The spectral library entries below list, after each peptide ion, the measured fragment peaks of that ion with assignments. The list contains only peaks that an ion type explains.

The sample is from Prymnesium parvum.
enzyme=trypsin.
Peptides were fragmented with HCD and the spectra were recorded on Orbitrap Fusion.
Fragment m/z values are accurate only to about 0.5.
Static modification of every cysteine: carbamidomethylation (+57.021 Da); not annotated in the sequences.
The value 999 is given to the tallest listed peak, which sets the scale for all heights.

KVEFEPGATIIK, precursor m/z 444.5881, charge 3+
120.1:999 imm. F;129.1:768 y1-H2O;147.1:692 y1;187.2:626 y3++;
200.2:666 a2;228.2:430 b2;260.2:680 y2;488.3:303 y9++;
602.4:802 y6 or y11++;699.4:283 y7
Est. probability: 99%